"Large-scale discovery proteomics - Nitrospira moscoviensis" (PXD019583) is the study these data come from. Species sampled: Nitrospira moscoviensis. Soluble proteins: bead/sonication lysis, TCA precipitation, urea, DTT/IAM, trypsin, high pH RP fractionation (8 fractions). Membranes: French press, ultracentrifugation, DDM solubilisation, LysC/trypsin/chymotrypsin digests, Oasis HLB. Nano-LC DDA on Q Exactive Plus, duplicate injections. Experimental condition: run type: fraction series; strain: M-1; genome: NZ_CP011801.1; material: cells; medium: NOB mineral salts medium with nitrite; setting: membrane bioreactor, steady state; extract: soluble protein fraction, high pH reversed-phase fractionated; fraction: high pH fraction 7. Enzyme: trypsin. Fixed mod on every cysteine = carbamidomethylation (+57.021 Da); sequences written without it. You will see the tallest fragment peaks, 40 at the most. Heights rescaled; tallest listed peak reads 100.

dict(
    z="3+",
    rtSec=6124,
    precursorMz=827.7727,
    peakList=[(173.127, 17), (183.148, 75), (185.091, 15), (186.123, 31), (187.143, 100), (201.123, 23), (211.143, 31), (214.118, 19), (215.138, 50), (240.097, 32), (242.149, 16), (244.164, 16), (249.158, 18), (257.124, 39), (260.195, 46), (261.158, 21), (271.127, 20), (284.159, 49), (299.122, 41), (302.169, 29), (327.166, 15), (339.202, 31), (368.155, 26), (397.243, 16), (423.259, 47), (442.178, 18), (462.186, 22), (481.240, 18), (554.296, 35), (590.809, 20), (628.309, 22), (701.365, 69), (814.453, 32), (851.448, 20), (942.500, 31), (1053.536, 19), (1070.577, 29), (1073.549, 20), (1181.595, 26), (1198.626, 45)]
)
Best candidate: TLSLTQSGVADPIQQQIFMYLK (prob. 0.99)
PTMs: none
Calculated mass: 2480.2985 Da
Precursor error: -0.9 ppm
Share of listed intensity explained: 73%
Cleavages seen: 11 of 21
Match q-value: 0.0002
From protein: Uncharacterized protein (NITMOv2_1415, A0A0K2GB78)
Organism: Nitrospira moscoviensis
Residues whose order the peaks leave open: T1-L2, L4-D11, P12-I13, L21-K22
Fragment assignments: 260.195 y(2); 423.259 y(3); 554.296 y(4); 701.365 y(5); 814.453 y(6); 942.500 y(7); 1070.577 y(8); 1198.626 y(9); 215.138 b(2); 302.169 b(3); 1073.549 b(11); 1053.536 y(8)-NH3; 1181.595 y(9)-NH3; 284.159 b(3)-H2O; 397.243 b(4)-H2O; 187.143 a(2); 173.127 int LS-CO; 183.148 int PI-CO; 201.123 int LS; 211.143 int PI; 242.149 int IQ; 257.124 int QQ; 261.158 int IF; 339.202 int PIQ; 442.178 int FMY